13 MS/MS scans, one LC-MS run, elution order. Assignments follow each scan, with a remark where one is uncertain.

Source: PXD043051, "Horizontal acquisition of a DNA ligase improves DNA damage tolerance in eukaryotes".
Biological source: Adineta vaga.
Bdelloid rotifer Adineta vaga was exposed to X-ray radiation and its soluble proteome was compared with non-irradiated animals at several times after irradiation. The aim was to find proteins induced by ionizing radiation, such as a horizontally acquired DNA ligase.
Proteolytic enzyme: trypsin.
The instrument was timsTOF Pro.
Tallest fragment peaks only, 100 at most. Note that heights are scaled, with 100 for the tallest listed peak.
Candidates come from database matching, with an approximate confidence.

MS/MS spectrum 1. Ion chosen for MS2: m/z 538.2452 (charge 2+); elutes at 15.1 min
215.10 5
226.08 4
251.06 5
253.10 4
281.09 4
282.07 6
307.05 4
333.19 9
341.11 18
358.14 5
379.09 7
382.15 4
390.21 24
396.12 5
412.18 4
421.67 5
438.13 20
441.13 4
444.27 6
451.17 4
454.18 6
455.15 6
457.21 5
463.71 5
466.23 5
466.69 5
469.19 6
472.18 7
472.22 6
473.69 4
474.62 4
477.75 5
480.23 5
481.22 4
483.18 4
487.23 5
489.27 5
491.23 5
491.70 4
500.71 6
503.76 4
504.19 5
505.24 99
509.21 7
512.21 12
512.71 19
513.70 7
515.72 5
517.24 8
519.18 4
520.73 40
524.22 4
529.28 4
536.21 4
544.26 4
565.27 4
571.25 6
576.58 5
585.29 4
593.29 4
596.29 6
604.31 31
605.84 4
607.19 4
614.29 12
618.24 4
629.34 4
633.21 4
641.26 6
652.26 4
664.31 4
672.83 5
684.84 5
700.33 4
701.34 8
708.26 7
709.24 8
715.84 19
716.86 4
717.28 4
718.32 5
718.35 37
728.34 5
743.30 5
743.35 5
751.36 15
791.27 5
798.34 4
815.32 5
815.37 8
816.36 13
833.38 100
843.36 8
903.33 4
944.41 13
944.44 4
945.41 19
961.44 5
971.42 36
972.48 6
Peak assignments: 333.19 y2 +WK, 390.21 y3 +G, 505.24 y4 +N(+0.98), 604.31 y5 +V, 718.35 y6 +N, 833.38 y7 +D, 961.44 y8 +Q, 481.22 y8 2+, 358.14 b3 +NQD, 472.18 b4 +N, 571.25 b5 +V, 743.30 b7 +N(+0.98)G, 487.23 y4-H2O, 701.34 y6-NH3, 815.37 y7-H2O, 816.36 y7-NH3, 944.41 y8-NH3, 472.22 y8-H2O 2+, 226.08 b2-NH3, 341.11 b3-NH3, 455.15 b4-NH3, 215.10 VN(+0.98) internal, 457.21 QDNV internal
First choice: NQDNVN(+0.98)GWK
Posterior probability: 0.99
Calculated monoisotopic mass: 1074.4730 Da | Precursor neutral mass: 1074.476 Da

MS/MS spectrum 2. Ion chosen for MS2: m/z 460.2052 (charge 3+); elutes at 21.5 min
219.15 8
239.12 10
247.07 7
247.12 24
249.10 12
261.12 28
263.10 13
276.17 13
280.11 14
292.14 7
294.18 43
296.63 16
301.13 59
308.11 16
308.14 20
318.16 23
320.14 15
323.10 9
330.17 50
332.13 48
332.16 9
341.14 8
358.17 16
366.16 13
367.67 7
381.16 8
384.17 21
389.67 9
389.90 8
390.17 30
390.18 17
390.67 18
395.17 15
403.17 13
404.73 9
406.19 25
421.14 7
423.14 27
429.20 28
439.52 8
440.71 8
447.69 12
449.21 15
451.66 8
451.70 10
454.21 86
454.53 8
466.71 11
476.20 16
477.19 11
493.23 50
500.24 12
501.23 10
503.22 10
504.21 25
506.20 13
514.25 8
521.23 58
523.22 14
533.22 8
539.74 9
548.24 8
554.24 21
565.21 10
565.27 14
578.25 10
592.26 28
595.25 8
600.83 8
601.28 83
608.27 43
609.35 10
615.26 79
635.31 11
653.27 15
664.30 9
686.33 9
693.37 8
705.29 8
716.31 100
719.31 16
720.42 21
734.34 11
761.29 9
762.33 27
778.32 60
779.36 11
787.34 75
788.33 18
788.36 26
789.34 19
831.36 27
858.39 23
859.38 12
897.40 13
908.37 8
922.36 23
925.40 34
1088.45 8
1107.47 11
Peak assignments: 294.18 y2 +FK, 454.21 y3 +C(+57.02), 601.28 y4 +F, 716.31 y5 +D, 787.34 y6 +A, 858.39 y7 +A, 539.74 y9 2+ +T(-18.01)H, 608.27 y10 2+ +H, 301.13 b2 +YH, 384.17 b3 +T(-18.01), 521.23 b4 +H, 261.12 b4 2+, 592.26 b5 +A, 296.63 b5 2+, 332.16 b6 2+ +A, 778.32 b7 +D, 389.67 b7 2+, 925.40 b8 +F, 276.17 y2-H2O, 366.16 b3-H2O, 503.22 b4-H2O, 493.23 a4, 897.40 a8, 454.53 parent-NH3 3+, 292.14 T(-18.01)HA internal, 358.17 HT(-18.01)H internal, 395.17 HAAD internal, 423.14 DFC(+57.02) internal, 429.20 HT(-18.01)HA internal
First choice: YHT(-18.01)HAADFC(+57.02)FK
Posterior probability: 0.90
Calculated monoisotopic mass: 1377.5924 Da | Precursor neutral mass: 1377.594 Da

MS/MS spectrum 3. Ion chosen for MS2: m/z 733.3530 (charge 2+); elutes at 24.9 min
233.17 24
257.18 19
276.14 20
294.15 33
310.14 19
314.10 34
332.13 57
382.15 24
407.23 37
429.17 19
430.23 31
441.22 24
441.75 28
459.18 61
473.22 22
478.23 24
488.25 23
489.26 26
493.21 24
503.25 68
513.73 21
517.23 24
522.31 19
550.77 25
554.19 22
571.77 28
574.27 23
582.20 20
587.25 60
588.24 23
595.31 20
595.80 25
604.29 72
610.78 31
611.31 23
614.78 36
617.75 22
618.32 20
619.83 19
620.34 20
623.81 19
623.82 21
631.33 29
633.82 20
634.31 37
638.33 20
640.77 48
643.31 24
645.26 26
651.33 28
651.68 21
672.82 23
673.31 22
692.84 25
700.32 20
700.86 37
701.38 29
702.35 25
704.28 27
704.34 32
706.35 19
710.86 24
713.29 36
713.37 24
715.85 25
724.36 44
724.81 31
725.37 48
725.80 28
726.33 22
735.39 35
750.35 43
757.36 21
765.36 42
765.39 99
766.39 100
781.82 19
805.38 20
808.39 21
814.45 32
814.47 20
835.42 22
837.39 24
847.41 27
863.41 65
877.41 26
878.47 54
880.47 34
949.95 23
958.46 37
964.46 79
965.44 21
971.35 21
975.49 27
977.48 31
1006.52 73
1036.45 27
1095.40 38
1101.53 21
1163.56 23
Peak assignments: 294.15 y2 +M(+15.99)K, 407.23 y3 +I, 765.39 y6 +QTE, 878.47 y7 +I, 1006.52 y8 +Q, 459.18 b4, 587.25 b5 +Q, 700.32 b6 +I, 814.47 y7-CH4SO, 623.81 y10-NH3 2+, 314.10 b3-NH3, 700.86 parent-CH4SO 2+, 766.39 y6 13C
First choice: SNEQQIQTEIM(+15.99)K isolated at M+1
Posterior probability: 0.35
Other possibilities: none of these - 0.65
Precursor neutral mass: 1464.691 Da (M+1 peak)

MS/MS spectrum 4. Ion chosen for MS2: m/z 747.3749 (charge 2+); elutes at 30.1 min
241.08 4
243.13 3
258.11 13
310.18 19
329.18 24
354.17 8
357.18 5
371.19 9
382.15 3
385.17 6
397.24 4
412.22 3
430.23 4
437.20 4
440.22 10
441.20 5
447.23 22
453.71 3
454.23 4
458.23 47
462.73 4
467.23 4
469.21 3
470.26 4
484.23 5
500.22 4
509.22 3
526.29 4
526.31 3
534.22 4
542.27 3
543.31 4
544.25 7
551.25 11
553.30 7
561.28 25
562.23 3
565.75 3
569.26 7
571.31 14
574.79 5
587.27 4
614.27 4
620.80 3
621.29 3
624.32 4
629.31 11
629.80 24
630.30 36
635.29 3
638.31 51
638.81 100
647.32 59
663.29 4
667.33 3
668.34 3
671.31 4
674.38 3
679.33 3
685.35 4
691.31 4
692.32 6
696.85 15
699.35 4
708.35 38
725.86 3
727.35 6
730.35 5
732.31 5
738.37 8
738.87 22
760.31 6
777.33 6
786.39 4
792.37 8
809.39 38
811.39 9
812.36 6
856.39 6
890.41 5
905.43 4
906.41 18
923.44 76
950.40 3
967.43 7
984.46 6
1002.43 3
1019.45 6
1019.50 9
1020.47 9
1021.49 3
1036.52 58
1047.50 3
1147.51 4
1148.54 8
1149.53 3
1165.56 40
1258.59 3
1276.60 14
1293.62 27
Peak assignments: 447.23 y3 +H(+15.99)FK, 561.28 y4 +N, 708.35 y5 +F, 809.39 y6 +T, 923.44 y7 +N, 1036.52 y8 +L, 1165.56 y9 +E, 1293.62 y10 +Q, 647.32 y10 2+, 696.85 y11 2+ +V, 329.18 b3 +TVQ, 458.23 b4 +E, 571.31 b5 +L, 685.35 b6 +N, 786.39 b7 +T, 1047.50 b9 +FN, 544.25 y4-NH3, 691.31 y5-NH3, 792.37 y6-NH3, 905.43 y7-H2O, 906.41 y7-NH3, 453.71 y7-NH3 2+, 1019.50 y8-NH3, 1148.54 y9-NH3, 1276.60 y10-NH3, 638.31 y10-H2O 2+, 638.81 y10-NH3 2+, 440.22 b4-H2O, 441.20 b4-NH3, 553.30 b5-H2O, 667.33 b6-H2O, 430.23 a4, 543.31 a5, 738.37 parent-H2O 2+, 738.87 parent-NH3 2+, 243.13 EL internal, 258.11 QE internal, 357.18 VQE internal, 371.19 QEL internal, 470.26 VQEL internal
First choice: TVQELNTFNH(+15.99)FK
Posterior probability: 0.45
Other possibilities: none of these - 0.55
Precursor neutral mass: 1492.735 Da

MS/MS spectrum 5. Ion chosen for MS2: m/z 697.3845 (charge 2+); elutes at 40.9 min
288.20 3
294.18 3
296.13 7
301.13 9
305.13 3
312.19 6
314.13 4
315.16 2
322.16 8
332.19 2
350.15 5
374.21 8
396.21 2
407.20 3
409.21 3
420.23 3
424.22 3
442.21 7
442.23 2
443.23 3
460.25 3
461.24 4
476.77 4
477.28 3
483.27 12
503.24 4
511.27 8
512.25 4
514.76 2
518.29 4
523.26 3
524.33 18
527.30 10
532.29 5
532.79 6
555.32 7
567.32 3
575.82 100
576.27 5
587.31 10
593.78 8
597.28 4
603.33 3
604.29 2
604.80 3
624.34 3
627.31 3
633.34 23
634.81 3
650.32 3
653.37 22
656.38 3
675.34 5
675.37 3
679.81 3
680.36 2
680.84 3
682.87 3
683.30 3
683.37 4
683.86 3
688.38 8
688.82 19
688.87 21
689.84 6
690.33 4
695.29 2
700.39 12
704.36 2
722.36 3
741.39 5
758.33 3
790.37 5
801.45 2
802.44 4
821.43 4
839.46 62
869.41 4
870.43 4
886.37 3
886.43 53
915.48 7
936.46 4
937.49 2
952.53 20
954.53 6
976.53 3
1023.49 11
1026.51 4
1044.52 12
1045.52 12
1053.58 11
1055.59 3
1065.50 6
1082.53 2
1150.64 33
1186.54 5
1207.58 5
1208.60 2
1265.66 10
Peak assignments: 288.20 y2 +LR, 524.33 y4 +HV, 653.37 y5 +E, 839.46 y6 +W, 420.23 y6 2+, 952.53 y7 +L, 476.77 y7 2+, 1053.58 y8 +T, 527.30 y8 2+, 1150.64 y9 +P, 575.82 y9 2+, 1265.66 y10 +D, 633.34 y10 2+, 442.23 b4, 555.32 b5 +L, 741.39 b6 +W, 870.43 b7 +E, 821.43 y6-H2O, 518.29 y8-H2O 2+, 567.32 y9-NH3 2+, 624.34 y10-H2O 2+, 424.22 b4-H2O, 688.38 parent-H2O 2+, 688.87 parent-NH3 2+, 294.18 PTL-H2O internal, 296.13 DPT-H2O internal, 312.19 PTL internal, 314.13 DPT internal, 627.31 PTLWE internal
First choice: KDPTLWEHVLR
Posterior probability: 0.75
Other possibilities: none of these - 0.25
Precursor neutral mass: 1392.754 Da

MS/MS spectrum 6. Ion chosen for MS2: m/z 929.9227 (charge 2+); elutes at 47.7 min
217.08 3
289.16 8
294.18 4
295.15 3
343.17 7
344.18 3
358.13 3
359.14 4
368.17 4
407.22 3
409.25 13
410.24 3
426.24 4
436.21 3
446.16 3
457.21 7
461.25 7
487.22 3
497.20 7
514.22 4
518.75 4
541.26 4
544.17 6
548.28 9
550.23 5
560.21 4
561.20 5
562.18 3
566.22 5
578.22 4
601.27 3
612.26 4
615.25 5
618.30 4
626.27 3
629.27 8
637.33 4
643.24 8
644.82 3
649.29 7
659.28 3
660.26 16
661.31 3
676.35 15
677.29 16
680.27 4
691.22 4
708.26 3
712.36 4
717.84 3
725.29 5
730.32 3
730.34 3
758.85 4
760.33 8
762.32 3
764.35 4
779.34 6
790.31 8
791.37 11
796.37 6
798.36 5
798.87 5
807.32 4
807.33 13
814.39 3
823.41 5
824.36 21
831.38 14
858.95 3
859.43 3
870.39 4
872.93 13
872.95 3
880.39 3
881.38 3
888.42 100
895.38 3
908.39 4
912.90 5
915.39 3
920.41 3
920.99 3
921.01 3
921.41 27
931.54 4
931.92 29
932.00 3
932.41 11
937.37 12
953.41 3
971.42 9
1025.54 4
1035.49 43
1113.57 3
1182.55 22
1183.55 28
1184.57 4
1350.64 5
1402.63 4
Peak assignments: 289.16 y2 +NR, 461.25 y4 +TA, 548.28 y5 +S, 791.37 y7 +GE(+57.02), 888.42 y8 +P, 1035.49 y9 +F, 1182.55 y10 +F, 1402.63 y12 +GY, 758.85 y13 2+ +N, 880.39 y15 2+ +NE, 343.17 b3 +VNE, 457.21 b4 +N, 514.22 b5 +G, 677.29 b6 +Y, 824.36 b7 +F, 971.42 b8 +F, 497.20 b5-NH3, 659.28 b6-H2O, 660.26 b6-NH3, 807.33 b7-NH3, 953.41 b8-H2O, 796.37 a7, 921.41 parent-NH3 2+, 358.13 NEN internal, 1183.55 y10 13C
First choice: VNENGYFFPGE(+57.02)STANR
Posterior probability: 0.75
Other possibilities: none of these - 0.25
Precursor neutral mass: 1857.831 Da

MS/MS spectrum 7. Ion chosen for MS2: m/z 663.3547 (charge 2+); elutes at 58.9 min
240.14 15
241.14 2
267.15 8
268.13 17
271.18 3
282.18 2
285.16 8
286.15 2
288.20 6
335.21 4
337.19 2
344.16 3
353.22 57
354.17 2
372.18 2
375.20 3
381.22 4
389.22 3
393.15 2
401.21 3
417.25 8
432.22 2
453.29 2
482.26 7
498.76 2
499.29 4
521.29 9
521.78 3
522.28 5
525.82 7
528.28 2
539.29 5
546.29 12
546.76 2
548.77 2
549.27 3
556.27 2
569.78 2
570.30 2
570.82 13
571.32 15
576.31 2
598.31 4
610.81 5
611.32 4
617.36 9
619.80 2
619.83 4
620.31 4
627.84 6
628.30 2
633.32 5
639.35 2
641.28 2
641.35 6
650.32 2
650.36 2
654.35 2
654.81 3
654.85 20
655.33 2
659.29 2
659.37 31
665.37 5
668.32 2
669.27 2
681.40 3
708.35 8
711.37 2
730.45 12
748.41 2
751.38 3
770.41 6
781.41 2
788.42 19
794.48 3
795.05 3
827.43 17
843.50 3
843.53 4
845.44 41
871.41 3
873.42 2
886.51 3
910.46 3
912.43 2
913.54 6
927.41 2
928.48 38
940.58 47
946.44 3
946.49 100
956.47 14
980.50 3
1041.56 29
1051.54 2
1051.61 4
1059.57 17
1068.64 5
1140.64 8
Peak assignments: no ion series assigned
First choice: no confident match
Precursor neutral mass: 1324.695 Da

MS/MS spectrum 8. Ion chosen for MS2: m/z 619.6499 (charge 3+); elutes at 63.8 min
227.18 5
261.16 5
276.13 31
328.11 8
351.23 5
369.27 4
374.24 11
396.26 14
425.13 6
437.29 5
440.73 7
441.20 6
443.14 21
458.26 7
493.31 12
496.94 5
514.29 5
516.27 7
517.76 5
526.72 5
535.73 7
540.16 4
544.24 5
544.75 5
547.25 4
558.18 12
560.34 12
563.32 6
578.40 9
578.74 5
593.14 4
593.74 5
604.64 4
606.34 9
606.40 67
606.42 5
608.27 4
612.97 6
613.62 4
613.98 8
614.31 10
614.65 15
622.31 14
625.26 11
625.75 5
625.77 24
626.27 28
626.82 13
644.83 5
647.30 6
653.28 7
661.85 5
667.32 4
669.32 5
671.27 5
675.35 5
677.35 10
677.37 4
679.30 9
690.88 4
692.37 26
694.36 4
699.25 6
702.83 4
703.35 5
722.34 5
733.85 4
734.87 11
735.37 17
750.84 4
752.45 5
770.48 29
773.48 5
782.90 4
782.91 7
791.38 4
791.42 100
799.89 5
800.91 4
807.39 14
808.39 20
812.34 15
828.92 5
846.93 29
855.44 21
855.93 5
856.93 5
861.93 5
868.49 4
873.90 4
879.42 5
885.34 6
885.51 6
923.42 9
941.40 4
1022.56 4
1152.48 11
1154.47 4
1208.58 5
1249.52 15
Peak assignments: 458.26 y4, 692.37 y6 +SF, 807.39 y7 +D, 1152.48 y10 +DDD, 1249.52 y11 +P, 625.26 y11 2+, 396.26 b4, 493.31 b5 +P, 606.40 b6 +L, 578.40 a6, 612.97 parent-H2O 3+, 625.77 y11 2+ 13C, 626.27 y11 2+ 13C2, 808.39 y7 13C
First choice: KGPIPLPDDDDSFDPVK isolated at M+2
Posterior probability: 0.85
Other possibilities: none of these - 0.15
Calculated monoisotopic mass: 1853.9047 Da | Precursor neutral mass: 1855.928 Da (M+2 peak)

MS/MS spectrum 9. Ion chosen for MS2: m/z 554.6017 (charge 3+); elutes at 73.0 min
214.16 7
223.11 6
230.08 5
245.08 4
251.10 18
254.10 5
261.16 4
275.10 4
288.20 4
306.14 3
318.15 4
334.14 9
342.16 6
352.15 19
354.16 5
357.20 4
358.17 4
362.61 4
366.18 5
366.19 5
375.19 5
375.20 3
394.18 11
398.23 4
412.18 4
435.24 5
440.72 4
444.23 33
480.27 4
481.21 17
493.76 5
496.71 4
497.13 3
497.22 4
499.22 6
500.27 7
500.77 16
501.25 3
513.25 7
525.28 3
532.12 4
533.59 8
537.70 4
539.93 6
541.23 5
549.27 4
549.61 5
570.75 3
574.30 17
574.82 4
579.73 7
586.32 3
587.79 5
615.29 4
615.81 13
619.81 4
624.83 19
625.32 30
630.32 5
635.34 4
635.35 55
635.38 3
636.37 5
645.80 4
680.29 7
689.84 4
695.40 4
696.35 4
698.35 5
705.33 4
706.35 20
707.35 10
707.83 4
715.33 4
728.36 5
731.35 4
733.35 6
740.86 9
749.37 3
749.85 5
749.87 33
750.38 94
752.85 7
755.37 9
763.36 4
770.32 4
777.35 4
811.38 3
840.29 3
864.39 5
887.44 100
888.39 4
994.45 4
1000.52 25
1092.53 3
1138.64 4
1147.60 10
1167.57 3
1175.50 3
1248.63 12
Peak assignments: 375.20 y3 +EAR, 635.35 y5 +FL, 750.38 y6 +D, 887.44 y7 +H, 444.23 y7 2+, 1000.52 y8 +I, 500.77 y8 2+, 1147.60 y9 +F, 574.30 y9 2+, 1248.63 y10 +T, 624.83 y10 2+, 706.35 y11 2+ +Y, 749.87 y12 2+ +S, 251.10 b2 +YS, 358.17 y3-NH3, 733.35 y6-NH3, 615.81 y10-H2O 2+, 740.86 y12-H2O 2+, 223.11 a2, 261.16 FI internal, 334.14 SYT-H2O internal, 352.15 SYT internal, 366.18 IHD internal, 412.18 YTF internal, 499.22 SYTF internal, 513.25 FIHD internal, 625.32 y10 2+ 13C
First choice: YSYTFIHDFLEAR
Posterior probability: 0.75
Other possibilities: none of these - 0.25
Precursor neutral mass: 1660.783 Da

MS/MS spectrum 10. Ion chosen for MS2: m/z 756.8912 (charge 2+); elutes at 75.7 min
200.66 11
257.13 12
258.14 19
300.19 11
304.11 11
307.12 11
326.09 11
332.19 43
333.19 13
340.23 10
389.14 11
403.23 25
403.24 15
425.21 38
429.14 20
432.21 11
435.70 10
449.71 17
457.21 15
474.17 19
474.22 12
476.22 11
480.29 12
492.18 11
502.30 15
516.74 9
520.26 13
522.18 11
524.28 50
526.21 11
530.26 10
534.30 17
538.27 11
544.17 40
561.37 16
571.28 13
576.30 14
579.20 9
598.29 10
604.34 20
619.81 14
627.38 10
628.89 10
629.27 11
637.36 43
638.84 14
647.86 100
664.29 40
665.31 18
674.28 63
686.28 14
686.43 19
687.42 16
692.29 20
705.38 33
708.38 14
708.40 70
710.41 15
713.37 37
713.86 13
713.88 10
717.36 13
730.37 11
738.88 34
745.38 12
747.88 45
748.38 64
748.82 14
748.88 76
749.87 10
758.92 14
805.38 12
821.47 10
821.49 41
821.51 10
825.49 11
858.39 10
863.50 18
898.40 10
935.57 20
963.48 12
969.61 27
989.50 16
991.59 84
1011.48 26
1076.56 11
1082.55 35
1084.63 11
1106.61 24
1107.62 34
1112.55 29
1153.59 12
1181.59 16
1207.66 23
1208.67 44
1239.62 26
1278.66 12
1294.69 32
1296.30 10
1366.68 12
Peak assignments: 332.19 y3 +GQK, 403.23 y4 +A, 502.30 y5 +V, 686.43 y7 +AI, 713.37 y14 2+, 526.21 b5, 898.40 b9, 1011.48 b10 +I, 1181.59 b12 +VA, 1366.68 b14 +GQ, 258.14 y2-NH3, 1153.59 a12, 747.88 parent-H2O 2+, 748.38 parent-NH3 2+, 748.88 parent-NH3 2+ 13C
First choice: SLSTDGLMAIVAGQK + a sodium ion in place of a proton (+21.982 Da) (site open)
Posterior probability: 0.45
Other possibilities: none of these - 0.55
Precursor neutral mass: 1511.768 Da

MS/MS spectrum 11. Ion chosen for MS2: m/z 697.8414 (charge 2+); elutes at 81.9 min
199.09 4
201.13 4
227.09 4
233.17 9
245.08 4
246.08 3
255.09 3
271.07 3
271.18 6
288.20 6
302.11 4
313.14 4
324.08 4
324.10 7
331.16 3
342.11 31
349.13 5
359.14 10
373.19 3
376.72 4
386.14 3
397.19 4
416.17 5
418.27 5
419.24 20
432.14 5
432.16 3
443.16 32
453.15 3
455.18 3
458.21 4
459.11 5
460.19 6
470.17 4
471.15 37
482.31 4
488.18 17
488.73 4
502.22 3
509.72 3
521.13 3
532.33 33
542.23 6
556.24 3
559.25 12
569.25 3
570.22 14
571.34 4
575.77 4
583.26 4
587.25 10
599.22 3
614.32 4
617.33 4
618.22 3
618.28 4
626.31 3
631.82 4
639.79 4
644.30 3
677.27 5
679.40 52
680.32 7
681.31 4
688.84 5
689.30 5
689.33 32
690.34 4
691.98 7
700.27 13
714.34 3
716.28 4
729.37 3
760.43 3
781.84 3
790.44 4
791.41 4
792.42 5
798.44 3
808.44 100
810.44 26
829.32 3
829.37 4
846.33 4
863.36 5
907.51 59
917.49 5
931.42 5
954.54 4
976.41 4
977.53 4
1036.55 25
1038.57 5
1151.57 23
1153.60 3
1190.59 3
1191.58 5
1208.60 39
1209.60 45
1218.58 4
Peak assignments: 288.20 y2 +VR(+14.02), 419.24 y3 +M, 532.33 y4 +L, 679.40 y5 +F, 808.44 y6 +E, 907.51 y7 +V, 1036.55 y8 +E, 1151.57 y9 +D, 1208.60 y10 +G, 359.14 b3 +WGD, 488.18 b4 +E, 587.25 b5 +V, 716.28 b6 +E, 863.36 b7 +F, 271.18 y2-NH3, 790.44 y6-H2O, 791.41 y6-NH3, 1190.59 y10-H2O, 1191.58 y10-NH3, 470.17 b4-H2O, 460.19 a4, 559.25 a5, 688.84 parent-H2O 2+, 689.33 parent-NH3 2+, 245.08 DE internal, 1209.60 y10 13C
First choice: WGDEVEFLMVR(+14.02)
Posterior probability: 0.60
Other possibilities: WGDEVEFIMVR(+14.02) - 0.25
Leucine and isoleucine cannot be told apart here.
Precursor neutral mass: 1393.668 Da

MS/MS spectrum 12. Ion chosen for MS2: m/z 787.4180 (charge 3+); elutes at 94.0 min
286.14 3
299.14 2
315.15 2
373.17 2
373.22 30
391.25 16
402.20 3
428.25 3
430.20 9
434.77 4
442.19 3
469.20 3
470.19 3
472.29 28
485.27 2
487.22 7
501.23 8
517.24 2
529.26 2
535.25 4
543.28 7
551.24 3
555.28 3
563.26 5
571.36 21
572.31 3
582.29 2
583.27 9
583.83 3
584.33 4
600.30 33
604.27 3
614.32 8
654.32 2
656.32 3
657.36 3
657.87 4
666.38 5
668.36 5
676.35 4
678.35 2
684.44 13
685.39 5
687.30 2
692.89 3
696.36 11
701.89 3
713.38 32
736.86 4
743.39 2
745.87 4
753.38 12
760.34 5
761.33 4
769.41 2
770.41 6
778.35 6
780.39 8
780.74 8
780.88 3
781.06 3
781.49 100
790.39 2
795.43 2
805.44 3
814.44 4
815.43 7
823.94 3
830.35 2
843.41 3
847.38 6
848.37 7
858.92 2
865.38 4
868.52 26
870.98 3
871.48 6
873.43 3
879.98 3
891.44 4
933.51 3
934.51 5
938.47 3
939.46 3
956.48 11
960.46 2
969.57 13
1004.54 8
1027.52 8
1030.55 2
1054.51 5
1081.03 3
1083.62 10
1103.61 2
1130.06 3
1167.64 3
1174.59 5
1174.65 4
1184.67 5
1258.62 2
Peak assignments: 373.22 y3 +PTR, 472.29 y4 +V, 571.36 y5 +V, 684.44 y6 +L, 781.49 y7 +P, 391.25 y7 2+, 868.52 y8 +S, 434.77 y8 2+, 969.57 y9 +T, 1083.62 y10 +N, 1184.67 y11 +T, 666.38 y12 2+ +F, 701.89 y13 2+ +A, 879.98 y16 2+ +IGW, 286.14 b3 +AVD, 373.17 b4 +S, 1167.64 y11-NH3, 583.83 y11-H2O 2+, 657.36 y12-H2O 2+, 692.89 y13-H2O 2+, 814.44 y15-H2O 2+, 870.98 y16-H2O 2+, 871.48 y16-NH3 2+, 470.19 b5-H2O, 583.27 b6-H2O, 696.36 b7-H2O, 753.38 b8-H2O, 939.46 b9-H2O, 315.15 GWA internal, 584.33 y11-H2O 2+ 13C, 657.87 y12-H2O 2+ 13C
First choice: AVDSDLIGWAFTNTSPLVVPTR isolated at M+1
Posterior probability: 0.99
Calculated monoisotopic mass: 2358.2220 Da | Protein match: Malate dehydrogenase (EDS130_LOCUS30466, A0A816ECB9) | Precursor neutral mass: 2359.232 Da (M+1 peak)

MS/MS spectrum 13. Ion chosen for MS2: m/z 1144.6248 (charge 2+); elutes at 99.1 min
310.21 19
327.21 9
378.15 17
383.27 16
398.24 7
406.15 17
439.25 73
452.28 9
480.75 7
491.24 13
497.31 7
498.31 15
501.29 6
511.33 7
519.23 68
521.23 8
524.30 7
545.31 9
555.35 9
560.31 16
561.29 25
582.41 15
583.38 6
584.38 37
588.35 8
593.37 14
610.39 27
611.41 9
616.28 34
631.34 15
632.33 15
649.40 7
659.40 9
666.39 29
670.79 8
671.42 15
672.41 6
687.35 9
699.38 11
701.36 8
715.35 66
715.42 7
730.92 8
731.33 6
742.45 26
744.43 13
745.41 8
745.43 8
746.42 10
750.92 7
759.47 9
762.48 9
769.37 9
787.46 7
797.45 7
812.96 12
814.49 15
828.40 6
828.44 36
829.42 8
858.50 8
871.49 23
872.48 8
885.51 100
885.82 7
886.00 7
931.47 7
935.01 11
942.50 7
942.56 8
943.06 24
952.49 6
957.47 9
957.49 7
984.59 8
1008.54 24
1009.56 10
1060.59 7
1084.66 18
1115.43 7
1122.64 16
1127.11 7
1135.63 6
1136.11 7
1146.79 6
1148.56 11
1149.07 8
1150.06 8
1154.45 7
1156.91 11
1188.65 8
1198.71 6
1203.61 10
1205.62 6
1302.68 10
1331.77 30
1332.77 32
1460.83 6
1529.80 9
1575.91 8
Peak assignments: 584.38 y5, 671.42 y6 +S, 742.45 y7 +A, 871.49 y8 +E, 1008.54 y9 +H, 1331.77 y12 +PLL, 666.39 y12 2+, 1460.83 y13 +E, 730.92 y13 2+, 787.46 y14 2+ +L, 885.51 y16 2+ +PV, 406.15 b3 +C(+39.99)VY, 519.23 b4 +L, 616.28 b5 +P, 715.35 b6 +V, 828.44 b7 +L, 957.47 b8 +E, 378.15 a3, 491.24 a4, 687.35 a6, 1135.63 parent-H2O 2+, 1136.11 parent-NH3 2+, 310.21 LPV internal, 439.25 PVLE internal, 1332.77 y12 13C
First choice: C(+39.99)VYLPVLEPLLHEASPNILK
Posterior probability: 0.70
Other possibilities: none of these - 0.30
Precursor neutral mass: 2287.235 Da